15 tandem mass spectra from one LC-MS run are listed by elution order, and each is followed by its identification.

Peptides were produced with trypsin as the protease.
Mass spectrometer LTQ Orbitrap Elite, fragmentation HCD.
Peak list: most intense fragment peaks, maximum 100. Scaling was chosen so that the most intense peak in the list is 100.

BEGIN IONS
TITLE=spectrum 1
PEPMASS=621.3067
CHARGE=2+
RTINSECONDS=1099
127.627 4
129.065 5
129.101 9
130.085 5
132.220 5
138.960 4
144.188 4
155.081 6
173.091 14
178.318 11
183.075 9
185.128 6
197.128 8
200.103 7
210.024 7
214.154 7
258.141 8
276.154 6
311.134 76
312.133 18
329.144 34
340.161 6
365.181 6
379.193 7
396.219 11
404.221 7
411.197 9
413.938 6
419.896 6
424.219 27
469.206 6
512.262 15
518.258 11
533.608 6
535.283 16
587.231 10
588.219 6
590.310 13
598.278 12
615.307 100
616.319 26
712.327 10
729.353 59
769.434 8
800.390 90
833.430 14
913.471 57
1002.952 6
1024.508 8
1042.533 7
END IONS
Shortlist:
#1 EAQLANPNQEK - 99%
Fragment annotation: 615.307 y5; 800.390 y7; 311.134 b3-H2O; 729.353 y6; 913.471 y8; 329.144 b3; 424.219 b4-H2O; 512.262 y9-H2O²⁺; 173.091 a2; 598.278 y5-NH3; 518.258 y4; 712.327 y6-NH3; 129.101 y1-H2O; 183.075 b2-H2O; 258.141 y2-H2O; 1024.508 y9-NH3; 200.103 internal-AQ; 404.221 y3; 469.206 internal-PNQE; 365.181 y6²⁺; 340.161 internal-PNQ; 185.128 internal-LA; 276.154 y2; 130.085 y1-NH3

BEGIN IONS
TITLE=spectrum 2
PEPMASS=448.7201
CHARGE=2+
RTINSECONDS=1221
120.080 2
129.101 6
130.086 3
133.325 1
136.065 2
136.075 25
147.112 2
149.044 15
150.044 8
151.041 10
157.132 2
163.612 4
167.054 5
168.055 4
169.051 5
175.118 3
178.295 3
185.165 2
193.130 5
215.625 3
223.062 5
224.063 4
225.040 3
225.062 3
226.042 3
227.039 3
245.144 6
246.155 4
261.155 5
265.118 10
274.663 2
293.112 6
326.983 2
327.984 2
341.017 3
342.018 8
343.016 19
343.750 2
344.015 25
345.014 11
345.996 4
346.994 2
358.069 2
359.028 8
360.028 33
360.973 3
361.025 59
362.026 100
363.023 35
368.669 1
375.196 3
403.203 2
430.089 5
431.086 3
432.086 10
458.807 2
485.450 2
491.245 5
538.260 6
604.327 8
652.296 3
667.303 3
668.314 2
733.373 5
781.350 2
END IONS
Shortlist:
#1 YEITENK - 90%
Fragment annotation: 136.075 imm(Y); 265.118 a2; 604.327 y5; 293.112 b2; 129.101 y1-H2O; 491.245 y4; 733.373 y6; 261.155 y2; 130.086 y1-NH3; 147.112 y1

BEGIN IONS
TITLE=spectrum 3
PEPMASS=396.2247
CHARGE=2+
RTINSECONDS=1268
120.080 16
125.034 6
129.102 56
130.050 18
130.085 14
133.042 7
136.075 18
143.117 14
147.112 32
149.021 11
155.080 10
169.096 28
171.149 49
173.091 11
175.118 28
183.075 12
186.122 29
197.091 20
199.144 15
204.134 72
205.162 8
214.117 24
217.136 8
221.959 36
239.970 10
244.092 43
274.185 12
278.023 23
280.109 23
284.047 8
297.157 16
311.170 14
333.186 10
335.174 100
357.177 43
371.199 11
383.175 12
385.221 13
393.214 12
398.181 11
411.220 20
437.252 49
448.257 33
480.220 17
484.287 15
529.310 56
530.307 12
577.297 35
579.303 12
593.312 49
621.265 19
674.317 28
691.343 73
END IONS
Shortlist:
#1 VVLM[Oxidation]ASR - 90%
Fragment annotation: 529.310 y5-CH4SO; 171.149 a2; 593.312 y5; 175.118 y1; 480.220 y4; 297.157 y5²⁺; 199.144 b2; 530.307 b5; 333.186 y3
Likely interfering peptide: VNEIMGK [z=2] - 147.112 y1; 204.134 y2; 214.117 b2; 335.174 y3; 448.257 y4; 577.297 y5; 691.343 y6

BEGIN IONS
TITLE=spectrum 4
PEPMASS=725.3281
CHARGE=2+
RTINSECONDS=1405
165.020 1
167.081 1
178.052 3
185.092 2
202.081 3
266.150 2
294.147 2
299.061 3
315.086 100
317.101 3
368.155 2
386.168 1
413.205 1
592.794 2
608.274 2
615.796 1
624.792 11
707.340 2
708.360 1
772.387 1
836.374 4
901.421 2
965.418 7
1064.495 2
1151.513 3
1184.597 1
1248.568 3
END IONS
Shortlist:
#1 SNPSVEEVNAEM[Oxidation]K - 99%
Fragment annotation: 624.792 y11²⁺; 965.418 y8; 836.374 y7; 1248.568 y11; 1151.513 y10; 202.081 b2; 1064.495 y9; 707.340 y6; 901.421 y8-CH4SO; 294.147 y2; 608.274 y5; 592.794 y11-CH4SO²⁺; 368.155 b4-H2O; 615.796 y11-H2O²⁺; 386.168 b4

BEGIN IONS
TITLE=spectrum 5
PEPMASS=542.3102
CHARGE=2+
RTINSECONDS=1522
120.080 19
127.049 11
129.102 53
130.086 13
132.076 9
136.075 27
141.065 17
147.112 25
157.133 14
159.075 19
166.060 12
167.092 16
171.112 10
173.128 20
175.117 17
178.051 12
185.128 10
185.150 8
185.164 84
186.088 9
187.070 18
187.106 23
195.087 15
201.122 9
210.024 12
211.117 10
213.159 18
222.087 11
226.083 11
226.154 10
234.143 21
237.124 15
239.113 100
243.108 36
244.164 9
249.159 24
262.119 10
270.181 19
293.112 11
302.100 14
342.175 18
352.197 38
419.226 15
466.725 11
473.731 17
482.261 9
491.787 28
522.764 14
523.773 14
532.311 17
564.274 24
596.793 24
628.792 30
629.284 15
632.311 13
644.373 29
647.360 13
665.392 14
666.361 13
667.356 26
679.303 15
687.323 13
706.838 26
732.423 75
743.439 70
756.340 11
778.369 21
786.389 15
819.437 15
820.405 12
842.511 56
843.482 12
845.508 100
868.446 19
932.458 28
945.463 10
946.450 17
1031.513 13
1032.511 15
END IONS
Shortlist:
#1 THLSIIGQSK - 99%
Fragment annotation: 845.508 y8; 239.113 b2; 732.423 y7; 129.102 y1-H2O; 352.197 b3; 491.787 y9²⁺; 147.112 y1; 234.143 y2; 532.311 y5; 419.226 y4; 665.392 b6; 130.086 y1-NH3; 211.117 a2

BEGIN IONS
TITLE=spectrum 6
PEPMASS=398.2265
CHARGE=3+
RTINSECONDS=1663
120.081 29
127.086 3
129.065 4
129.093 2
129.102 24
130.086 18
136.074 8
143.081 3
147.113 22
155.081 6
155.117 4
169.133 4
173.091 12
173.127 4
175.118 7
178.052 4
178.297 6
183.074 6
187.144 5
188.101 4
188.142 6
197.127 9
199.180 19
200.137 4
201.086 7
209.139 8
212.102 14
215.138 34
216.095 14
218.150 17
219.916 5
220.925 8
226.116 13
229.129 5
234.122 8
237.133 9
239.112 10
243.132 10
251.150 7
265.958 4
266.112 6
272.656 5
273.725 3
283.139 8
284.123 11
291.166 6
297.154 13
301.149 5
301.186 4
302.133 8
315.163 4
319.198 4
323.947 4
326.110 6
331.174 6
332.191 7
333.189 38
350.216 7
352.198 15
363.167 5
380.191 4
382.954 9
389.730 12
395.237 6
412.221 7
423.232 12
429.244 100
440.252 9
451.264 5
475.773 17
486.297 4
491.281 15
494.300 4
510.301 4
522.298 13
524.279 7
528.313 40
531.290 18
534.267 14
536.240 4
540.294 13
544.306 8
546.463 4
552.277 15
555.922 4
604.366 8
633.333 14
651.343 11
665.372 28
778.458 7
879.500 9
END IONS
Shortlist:
#1 IEATLHVPNAK - 99%
Fragment annotation: 429.244 y4; 333.189 b6²⁺; 215.138 a2; 665.372 b6; 129.102 y1-H2O; 147.113 y1; 130.086 y1-NH3; 531.290 y10-H2O²⁺; 475.773 y9²⁺; 218.150 y2; 352.198 internal-TLH; 212.102 internal-PN; 540.294 y10²⁺; 423.232 internal-ATLH; 173.091 internal-AT; 389.730 y7²⁺; 284.123 internal-EAT-H2O; 243.132 b2; 237.133 internal-HV; 440.252 y8²⁺; 197.127 internal-VP; 879.500 y8; 283.139 internal-PNA; 302.133 internal-EAT; 209.139 internal-HV-CO; 332.191 y3; 251.150 internal-LH; 778.458 y7; 412.221 y4-NH3; 350.216 internal-LHV; 201.086 internal-EA; 183.074 internal-EA-H2O; 155.081 internal-AT-H2O; 451.264 internal-TLHV; 200.137 y2-H2O; 315.163 y3-NH3; 510.301 b5-H2O; 169.133 internal-VP-CO

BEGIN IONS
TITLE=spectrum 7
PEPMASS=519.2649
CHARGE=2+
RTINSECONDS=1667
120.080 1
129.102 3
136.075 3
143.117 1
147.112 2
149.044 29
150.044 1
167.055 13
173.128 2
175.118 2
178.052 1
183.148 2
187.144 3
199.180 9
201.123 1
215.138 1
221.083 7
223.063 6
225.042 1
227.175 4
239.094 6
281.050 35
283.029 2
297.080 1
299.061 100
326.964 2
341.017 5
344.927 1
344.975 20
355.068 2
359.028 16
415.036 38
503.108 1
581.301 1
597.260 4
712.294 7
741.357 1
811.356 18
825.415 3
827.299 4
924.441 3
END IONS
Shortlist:
#1 IIVDSYGDR - 90%
Fragment annotation: 811.356 y7; 199.180 a2; 712.294 y6; 227.175 b2; 597.260 y5; 924.441 y8; 136.075 imm(Y); 175.118 y1

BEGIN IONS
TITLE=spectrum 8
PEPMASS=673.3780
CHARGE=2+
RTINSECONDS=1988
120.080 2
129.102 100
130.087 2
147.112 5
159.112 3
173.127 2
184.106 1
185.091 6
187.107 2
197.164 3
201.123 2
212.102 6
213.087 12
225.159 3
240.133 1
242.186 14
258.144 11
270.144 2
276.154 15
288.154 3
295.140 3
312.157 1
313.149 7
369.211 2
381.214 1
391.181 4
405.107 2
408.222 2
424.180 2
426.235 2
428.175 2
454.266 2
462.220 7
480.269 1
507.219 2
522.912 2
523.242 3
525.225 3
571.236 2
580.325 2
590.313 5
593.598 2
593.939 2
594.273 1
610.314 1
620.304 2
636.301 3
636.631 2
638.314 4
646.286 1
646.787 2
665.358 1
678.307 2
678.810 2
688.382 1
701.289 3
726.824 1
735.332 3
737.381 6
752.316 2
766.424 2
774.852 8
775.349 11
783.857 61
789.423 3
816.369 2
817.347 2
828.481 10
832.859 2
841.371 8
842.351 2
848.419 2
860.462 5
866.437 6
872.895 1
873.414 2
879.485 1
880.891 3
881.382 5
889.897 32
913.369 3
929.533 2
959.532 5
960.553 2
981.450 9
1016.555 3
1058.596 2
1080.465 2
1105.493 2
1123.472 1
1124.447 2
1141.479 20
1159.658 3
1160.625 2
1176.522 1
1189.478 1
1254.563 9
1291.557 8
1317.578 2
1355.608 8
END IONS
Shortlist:
#1 SVTVVATHGIFSK - 90%
Fragment annotation: 129.102 y1-H2O; 959.532 y9; 147.112 y1; 860.462 y8; 159.112 a2; 1159.658 y11; 288.154 b3; 789.423 y7; 270.144 b3-H2O; 187.107 b2; 1058.596 y10; 130.087 y1-NH3; 120.080 imm(F); 369.211 b4-H2O; 580.325 y11²⁺; 381.214 y3; 480.269 y9²⁺; 688.382 y6

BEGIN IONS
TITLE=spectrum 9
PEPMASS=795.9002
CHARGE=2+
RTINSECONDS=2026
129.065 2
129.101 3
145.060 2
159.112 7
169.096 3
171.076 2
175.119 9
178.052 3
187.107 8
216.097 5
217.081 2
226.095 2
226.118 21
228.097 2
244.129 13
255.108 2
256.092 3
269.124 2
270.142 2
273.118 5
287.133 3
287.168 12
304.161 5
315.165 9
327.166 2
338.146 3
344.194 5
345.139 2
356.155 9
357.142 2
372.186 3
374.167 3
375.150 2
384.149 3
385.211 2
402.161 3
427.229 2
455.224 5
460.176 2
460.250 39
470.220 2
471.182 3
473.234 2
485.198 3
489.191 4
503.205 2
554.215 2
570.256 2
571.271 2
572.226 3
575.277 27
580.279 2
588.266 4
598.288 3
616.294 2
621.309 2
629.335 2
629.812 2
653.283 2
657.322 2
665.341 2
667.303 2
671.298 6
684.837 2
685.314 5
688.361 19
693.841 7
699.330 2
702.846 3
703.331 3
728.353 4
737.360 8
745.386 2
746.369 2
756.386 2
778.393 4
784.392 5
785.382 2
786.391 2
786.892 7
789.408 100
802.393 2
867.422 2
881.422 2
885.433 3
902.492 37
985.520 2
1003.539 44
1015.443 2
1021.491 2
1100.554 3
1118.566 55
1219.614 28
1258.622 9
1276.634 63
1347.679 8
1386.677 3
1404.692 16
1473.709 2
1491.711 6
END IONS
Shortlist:
#1 VSGAGTDTITIDGVER - 99%
Fragment annotation: 789.408 y7; 1276.634 y12; 1118.566 y10; 1003.539 y9; 460.250 y4; 902.492 y8; 1219.614 y11; 575.277 y5; 226.118 b3-H2O; 688.361 y6; 1404.692 y14; 244.129 b3; 287.168 a4; 175.119 y1; 315.165 b4; 1258.622 y12-H2O; 1347.679 y13; 737.360 y15-H2O²⁺; 187.107 b2; 786.892 precursor-H2O²⁺; 159.112 a2; 693.841 y14-H2O²⁺; 671.298 b8-H2O; 344.194 a5; 273.118 internal-SGAG; 304.161 y2; 455.224 b6-H2O; 216.097 internal-SGA; 588.266 b7; 1100.554 y10-H2O; 1386.677 y14-H2O; 287.133 y2-NH3; 885.433 b10-H2O; 702.846 y14²⁺; 169.096 b2-H2O; 372.186 b5; 375.150 internal-GTDT; 1473.709 y15-H2O; 629.812 y12-H2O²⁺; 345.139 internal-AGTD; 746.369 y15²⁺; 665.341 y13-H2O²⁺; 473.234 b6; 802.393 b9; 570.256 b7-H2O; 145.060 internal-SG; 129.065 internal-GA; 985.520 y9-H2O; 217.081 internal-TD

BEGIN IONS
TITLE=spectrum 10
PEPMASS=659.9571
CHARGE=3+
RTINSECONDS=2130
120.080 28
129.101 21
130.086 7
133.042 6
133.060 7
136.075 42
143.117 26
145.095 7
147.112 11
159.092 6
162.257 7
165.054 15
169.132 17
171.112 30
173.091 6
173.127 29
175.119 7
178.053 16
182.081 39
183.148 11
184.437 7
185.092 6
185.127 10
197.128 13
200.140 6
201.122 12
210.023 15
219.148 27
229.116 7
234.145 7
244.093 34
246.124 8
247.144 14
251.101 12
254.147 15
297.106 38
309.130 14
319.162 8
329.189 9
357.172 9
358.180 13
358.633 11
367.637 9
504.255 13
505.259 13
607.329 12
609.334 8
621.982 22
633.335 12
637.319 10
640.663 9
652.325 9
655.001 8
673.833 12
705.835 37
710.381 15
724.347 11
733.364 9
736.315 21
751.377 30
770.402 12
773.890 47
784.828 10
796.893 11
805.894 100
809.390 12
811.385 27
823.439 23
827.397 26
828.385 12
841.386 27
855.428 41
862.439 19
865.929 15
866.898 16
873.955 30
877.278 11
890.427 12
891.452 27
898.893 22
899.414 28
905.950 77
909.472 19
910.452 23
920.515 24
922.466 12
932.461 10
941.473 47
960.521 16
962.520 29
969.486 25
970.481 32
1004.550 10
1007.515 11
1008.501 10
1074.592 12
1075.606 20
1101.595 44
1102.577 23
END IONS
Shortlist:
#1 GGGHC[Carbamidomethyl]M[Oxidation]TC[Carbamidomethyl]PIIRDPIDY - 99%
Fragment annotation: 1101.595 y9; 136.075 imm(Y); 182.081 y1; 297.106 y2; 841.386 b15²⁺; 891.452 y7; 898.893 b16²⁺; 736.315 b13²⁺; 309.130 b4; 877.278 b8; 784.828 b14²⁺; 1004.550 y8; 133.042 imm(C(cam))

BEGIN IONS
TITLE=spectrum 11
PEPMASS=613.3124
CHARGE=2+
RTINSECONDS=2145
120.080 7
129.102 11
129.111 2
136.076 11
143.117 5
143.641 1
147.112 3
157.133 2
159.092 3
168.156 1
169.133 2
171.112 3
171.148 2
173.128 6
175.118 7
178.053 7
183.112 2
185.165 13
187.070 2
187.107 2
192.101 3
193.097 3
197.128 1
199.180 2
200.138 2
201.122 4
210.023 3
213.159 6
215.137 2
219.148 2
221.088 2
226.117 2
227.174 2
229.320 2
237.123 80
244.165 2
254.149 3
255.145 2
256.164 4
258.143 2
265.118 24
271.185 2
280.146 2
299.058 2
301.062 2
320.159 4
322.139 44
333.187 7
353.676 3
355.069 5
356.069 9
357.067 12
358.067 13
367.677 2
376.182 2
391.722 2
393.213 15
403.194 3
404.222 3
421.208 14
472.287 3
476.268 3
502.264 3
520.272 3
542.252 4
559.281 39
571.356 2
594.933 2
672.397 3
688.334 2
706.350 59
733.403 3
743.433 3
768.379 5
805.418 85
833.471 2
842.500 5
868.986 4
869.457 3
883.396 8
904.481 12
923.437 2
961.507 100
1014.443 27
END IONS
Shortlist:
#1 TYGVVFPEGTR - 99%
Fragment annotation: 961.507 y9; 805.418 y7; 237.123 a2; 706.350 y6; 322.139 b3; 559.281 y5; 265.118 b2; 393.213 a4; 421.208 b4; 904.481 y8; 136.076 imm(Y); 333.187 y3; 175.118 y1; 120.080 imm(F); 256.164 internal-GVV; 542.252 y5-NH3; 320.159 internal-YGV; 502.264 b5-H2O; 353.676 y6²⁺; 403.194 b4-H2O; 520.272 b5; 688.334 y6-H2O; 280.146 y5²⁺; 187.070 internal-EG

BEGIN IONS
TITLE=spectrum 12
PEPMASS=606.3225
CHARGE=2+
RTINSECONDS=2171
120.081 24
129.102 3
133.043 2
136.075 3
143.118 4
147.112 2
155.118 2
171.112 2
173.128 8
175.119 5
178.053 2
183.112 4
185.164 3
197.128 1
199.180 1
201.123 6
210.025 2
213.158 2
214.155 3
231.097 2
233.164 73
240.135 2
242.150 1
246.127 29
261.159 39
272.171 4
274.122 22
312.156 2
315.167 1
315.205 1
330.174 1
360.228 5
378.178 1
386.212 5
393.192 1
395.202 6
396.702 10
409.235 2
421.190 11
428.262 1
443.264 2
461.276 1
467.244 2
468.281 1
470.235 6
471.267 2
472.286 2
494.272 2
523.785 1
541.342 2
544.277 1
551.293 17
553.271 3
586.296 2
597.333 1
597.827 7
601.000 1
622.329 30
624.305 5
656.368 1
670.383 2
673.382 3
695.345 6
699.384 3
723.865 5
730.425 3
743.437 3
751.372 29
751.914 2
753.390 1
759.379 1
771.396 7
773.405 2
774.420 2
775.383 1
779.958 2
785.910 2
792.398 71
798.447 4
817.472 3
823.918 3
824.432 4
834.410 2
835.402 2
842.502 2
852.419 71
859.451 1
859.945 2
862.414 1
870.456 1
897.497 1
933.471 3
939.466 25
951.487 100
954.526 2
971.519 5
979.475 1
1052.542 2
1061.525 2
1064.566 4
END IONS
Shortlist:
#1 FIVTEAGVGYR - 99%
Fragment annotation: 951.487 y9; 233.164 a2; 852.419 y8; 261.159 b2; 622.329 y6; 751.372 y7; 120.081 imm(F); 551.293 y5; 173.128 internal-VT-CO; 395.202 y3; 201.123 internal-VT; 175.119 y1; 360.228 b3; 1064.566 y10; 183.112 internal-VT-H2O; 136.075 imm(Y); 933.471 y9-H2O; 185.164 internal-IV-CO; 494.272 y4; 443.264 b4-H2O; 467.244 y9-H2O²⁺; 231.097 internal-TE; 213.158 internal-IV; 834.410 y8-H2O; 523.785 y10-H2O²⁺; 378.178 y3-NH3; 461.276 b4

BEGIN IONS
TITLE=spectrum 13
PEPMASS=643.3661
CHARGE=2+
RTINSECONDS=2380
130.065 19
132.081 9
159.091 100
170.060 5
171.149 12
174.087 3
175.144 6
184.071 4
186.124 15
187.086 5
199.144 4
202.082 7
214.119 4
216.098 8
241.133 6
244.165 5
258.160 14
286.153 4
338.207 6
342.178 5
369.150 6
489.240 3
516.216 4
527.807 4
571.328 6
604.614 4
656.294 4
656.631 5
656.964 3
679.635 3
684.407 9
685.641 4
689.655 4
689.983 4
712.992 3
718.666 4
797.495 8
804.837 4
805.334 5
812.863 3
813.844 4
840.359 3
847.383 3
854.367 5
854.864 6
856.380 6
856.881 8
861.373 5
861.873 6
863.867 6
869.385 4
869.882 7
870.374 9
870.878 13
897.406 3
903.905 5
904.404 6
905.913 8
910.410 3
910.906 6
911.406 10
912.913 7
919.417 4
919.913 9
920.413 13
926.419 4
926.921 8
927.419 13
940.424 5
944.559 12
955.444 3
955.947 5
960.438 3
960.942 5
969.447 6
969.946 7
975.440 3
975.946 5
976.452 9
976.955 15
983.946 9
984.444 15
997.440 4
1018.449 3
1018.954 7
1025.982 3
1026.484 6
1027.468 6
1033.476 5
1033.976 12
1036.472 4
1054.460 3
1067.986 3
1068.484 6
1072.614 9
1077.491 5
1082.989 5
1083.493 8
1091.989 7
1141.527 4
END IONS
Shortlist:
#1 NVQFLLAQGAPK - 90%
Fragment annotation: 186.124 a2; 944.559 y9; 1072.614 y10; 684.407 y7; 797.495 y8; 571.328 y6; 244.165 y2; 342.178 b3; 214.119 b2; 489.240 b4

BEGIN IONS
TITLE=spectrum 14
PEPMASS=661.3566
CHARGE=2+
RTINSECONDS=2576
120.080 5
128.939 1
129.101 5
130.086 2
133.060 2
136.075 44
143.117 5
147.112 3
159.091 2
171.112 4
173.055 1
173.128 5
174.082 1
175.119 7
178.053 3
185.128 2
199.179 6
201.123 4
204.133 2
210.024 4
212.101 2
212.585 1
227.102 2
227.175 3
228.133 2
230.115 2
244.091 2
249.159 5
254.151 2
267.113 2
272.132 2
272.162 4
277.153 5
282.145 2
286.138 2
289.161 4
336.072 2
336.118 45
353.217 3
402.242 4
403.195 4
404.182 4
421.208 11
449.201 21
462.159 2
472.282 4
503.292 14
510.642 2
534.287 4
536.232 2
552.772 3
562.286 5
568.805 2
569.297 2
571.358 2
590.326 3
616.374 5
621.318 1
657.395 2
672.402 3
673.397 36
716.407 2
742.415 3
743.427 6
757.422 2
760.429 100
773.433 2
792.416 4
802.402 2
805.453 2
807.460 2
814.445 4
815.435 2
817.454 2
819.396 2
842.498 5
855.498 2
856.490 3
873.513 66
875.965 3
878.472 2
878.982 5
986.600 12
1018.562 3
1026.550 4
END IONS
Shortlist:
#1 GDYLISGITLNR - 99%
Fragment annotation: 760.429 y7; 873.513 y8; 336.118 b3; 136.075 imm(Y); 673.397 y6; 449.201 b4; 503.292 y4; 986.600 y9; 421.208 a4; 175.119 y1; 199.179 internal-LI-CO; 249.159 internal-YL-CO; 616.374 y5; 143.117 internal-GI-CO; 277.153 internal-YL; 562.286 b5; 173.128 internal-IS-CO; 402.242 y3; 272.162 internal-GIT; 171.112 internal-GI; 534.287 a5; 289.161 y2; 201.123 internal-IS; 856.490 y8-NH3; 742.415 y7-H2O; 227.175 internal-LI; 855.498 y8-H2O; 228.133 internal-LN; 272.132 y2-NH3; 254.151 internal-GIT-H2O; 173.055 b2

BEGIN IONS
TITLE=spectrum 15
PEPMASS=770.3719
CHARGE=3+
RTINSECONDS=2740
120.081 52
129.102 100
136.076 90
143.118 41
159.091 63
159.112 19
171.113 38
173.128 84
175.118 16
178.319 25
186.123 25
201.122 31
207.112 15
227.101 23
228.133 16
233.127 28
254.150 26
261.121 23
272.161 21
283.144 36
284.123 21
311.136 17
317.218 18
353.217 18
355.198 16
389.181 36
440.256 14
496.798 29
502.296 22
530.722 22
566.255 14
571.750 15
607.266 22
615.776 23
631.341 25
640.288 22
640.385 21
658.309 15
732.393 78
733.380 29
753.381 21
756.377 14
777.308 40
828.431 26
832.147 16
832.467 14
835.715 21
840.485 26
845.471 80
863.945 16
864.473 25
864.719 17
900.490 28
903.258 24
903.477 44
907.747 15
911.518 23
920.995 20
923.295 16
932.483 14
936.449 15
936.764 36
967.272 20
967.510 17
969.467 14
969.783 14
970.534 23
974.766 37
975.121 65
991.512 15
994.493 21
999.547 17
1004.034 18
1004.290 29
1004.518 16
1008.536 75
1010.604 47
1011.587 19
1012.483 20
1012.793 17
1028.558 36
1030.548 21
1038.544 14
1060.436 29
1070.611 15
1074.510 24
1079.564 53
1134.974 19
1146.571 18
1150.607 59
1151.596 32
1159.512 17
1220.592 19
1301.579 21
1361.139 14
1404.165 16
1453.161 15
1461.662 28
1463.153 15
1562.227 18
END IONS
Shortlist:
#1 GDKGM[Oxidation]NASPEGVAAYLTENAGKL - 90%
Fragment annotation: 136.076 imm(Y); 845.471 y8; 732.393 y7; 1008.536 y9; 1150.607 y11; 1079.564 y10; 777.308 b8; 283.144 b3-H2O; 1060.436 b11; 631.341 y6; 615.776 b13²⁺; 607.266 b13-NH3²⁺; 530.722 b11²⁺; 502.296 y5; 1301.579 b14; 284.123 b3-NH3; 159.112 y3²⁺; 317.218 y3; 1159.512 b12; 228.133 internal-GVA; 991.512 y9-NH3; 571.750 b12-NH3²⁺